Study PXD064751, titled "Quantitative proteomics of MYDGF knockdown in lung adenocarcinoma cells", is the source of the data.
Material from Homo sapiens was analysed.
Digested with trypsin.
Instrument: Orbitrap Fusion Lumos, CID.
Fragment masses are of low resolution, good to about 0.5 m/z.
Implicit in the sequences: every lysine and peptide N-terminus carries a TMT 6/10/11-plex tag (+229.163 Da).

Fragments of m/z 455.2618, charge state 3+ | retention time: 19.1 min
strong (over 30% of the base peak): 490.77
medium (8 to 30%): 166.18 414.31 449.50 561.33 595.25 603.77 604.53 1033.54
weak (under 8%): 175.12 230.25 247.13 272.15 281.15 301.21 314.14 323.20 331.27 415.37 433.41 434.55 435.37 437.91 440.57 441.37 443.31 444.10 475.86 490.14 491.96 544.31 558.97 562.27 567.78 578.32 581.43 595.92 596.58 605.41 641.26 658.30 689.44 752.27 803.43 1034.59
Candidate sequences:
#1 ALFQNTERR (very strong, 99%)
PTMs: only the fixed ones | Chemical formula: C56[13C]4H99N18[15N]O17 | Monoisotopic mass: 1362.7571 Da | Precursor mass error: +4.7 ppm | Backbone bonds with an ion: 4 of 8 | Protein's organism: Homo sapiens | Precursor neutral mass: 1362.764 Da
Fragment assignments: {"166.18": "y2++", "175.12": "y1", "414.31": "b2", "415.37": "b2 13C", "443.31": "y3-NH3", "449.50": "prec-H2O+++", "561.33": "y4 or b3", "595.25": "b8++", "658.30": "y5-NH3", "689.44": "b4", "1033.54": "b7", "1034.59": "b7 13C"}